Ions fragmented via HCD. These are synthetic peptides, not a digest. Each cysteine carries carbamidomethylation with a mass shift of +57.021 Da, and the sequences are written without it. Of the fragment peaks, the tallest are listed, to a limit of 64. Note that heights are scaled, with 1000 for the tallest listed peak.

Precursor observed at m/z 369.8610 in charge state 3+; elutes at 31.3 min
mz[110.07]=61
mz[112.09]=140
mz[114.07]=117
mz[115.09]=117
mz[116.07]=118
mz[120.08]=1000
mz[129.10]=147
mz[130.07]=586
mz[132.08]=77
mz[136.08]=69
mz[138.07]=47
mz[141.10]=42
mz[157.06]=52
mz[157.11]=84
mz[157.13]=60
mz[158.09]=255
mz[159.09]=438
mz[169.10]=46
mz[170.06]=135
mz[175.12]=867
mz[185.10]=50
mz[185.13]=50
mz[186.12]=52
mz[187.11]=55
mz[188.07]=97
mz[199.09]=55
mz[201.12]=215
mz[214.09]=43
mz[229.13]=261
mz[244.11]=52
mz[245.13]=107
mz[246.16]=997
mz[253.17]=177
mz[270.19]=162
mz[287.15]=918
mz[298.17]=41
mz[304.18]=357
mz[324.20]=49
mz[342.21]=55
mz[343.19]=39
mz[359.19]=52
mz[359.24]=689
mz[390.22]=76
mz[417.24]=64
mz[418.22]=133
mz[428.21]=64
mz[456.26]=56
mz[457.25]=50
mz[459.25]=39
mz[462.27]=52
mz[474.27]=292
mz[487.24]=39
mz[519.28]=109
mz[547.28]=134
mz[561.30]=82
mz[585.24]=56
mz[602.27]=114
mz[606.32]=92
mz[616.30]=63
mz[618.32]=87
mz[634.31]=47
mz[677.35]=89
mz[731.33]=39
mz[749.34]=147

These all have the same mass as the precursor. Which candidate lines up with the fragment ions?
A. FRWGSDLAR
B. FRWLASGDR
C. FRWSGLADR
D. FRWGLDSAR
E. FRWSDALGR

Candidate A.

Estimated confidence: confident
Interpreted peaks: Imm-F at 120.08 | y2 at 246.16 | b2-NH3 at 287.15 | y1 at 175.12 | y3 at 359.24 | Imm-W at 159.09 | b2 at 304.18 | y4 at 474.27 | y2-NH3 at 229.13 | y1-NH3 at 158.09 | b6 at 749.34 | Imm-R-NH3 at 112.09 | b4 at 547.28 | a4 at 519.28 | a5 at 606.32 | y6 at 618.32 | y1-H2O at 157.11 | y5 at 561.30 | b5-H2O at 616.30 | internal LA-CO at 157.13 | y4-H2O at 456.26 | y3-NH3 at 342.21 | internal WG at 244.11 | internal LA at 185.13 | y4-NH3 at 457.25 | b5 at 634.31 | b6-H2O at 731.33 | internal RWGS at 487.24 | internal RW at 343.19